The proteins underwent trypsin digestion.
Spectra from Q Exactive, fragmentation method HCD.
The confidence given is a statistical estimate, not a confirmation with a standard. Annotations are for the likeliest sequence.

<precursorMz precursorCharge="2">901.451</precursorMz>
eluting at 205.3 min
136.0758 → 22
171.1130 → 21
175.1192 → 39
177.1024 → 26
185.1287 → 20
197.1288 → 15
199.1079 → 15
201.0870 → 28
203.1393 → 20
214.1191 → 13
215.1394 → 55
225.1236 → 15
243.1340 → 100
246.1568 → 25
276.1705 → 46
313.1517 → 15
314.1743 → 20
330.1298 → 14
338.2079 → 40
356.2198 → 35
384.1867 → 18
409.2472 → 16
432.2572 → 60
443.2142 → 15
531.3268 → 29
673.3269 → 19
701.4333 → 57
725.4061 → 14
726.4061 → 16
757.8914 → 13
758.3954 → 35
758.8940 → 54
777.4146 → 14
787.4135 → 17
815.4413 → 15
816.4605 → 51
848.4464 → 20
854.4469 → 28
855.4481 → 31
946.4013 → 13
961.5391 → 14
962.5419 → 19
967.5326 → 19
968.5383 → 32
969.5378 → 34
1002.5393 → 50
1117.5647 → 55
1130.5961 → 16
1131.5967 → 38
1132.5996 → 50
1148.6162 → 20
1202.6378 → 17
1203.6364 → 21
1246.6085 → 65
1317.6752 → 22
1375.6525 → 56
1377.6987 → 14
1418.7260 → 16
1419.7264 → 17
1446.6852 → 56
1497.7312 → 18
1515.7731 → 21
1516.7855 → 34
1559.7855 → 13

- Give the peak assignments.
  175.12: y(1), 246.16: y(2), 432.26: y(4), 531.33: y(5), 701.43: y(7), 816.46: y(8), 1002.54: y(9), 1117.56: y(10), 1246.61: y(11), 1375.65: y(12), 1446.69: y(13), 1559.79: y(14), 243.13: b(2), 356.22: b(3), 225.12: b(2)-H2O, 338.21: b(3)-H2O, 409.25: b(4)-H2O, 215.14: a(2), 171.11: internal GL, 185.13: internal LA, 201.09: internal AE, 314.17: internal LAE, 330.13: internal AEE, 443.21: internal LAEE

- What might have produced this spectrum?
  ELLAEEDWDGLVSVAR - near certain, 99%

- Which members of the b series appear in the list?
  b2 and b3.

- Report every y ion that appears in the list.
  y1, y2, y4, y5, y7, y8, y9, y10, y11, y12, y13 and y14.

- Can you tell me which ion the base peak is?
  Ion: b(2). m/z: 243.1340. Corresponds to the first 2 residues (EL), charge 1+.

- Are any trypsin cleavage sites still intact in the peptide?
  None present.